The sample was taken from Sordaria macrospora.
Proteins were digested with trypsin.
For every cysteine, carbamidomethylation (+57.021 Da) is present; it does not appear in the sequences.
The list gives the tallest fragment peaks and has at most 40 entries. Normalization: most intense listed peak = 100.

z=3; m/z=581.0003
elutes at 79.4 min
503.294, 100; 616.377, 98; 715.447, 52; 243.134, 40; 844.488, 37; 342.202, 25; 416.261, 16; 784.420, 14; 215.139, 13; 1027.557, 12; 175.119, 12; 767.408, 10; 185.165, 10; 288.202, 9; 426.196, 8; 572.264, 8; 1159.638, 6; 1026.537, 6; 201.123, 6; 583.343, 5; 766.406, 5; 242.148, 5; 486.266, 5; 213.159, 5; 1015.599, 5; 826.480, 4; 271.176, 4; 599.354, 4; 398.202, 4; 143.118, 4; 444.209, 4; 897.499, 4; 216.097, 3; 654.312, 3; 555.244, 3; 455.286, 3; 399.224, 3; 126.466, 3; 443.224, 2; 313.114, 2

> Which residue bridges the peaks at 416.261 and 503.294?
For a gap of 87.033, the match is serine (S), with residue mass 87.032.

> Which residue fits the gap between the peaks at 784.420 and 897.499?
The gap amounts to 113.079; the matching residue is leucine or isoleucine (L/I) at residue mass 113.084.

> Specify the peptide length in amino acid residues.
Residue count: 16.

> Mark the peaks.
y1+	175.119
y2+	288.202
y3+	416.261
y4+	503.294
y5+	616.377
y6+	715.447
y7+	844.488
b2+	243.134
b3+	342.202
b4+	455.286
b5+	583.343
b8+	784.420
b9+	897.499
b10+	1026.537
y2-NH3+	271.176
y4-NH3+	486.266
y5-NH3+	599.354
y7-H2O+	826.480
b8-H2O+	766.406
a2+	215.139
VI-CO internal	185.165
LS internal	201.123
VI internal	213.159
SQ internal	216.097
IQ internal	242.148
GLEV internal	399.224

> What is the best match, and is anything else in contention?
IEVIQGSGLEVLSQLR 99%

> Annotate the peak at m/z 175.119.
At m/z 175.119 the ion is y1+, which denotes the last residue (R), charge 1+.

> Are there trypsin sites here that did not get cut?
Missed sites: 0.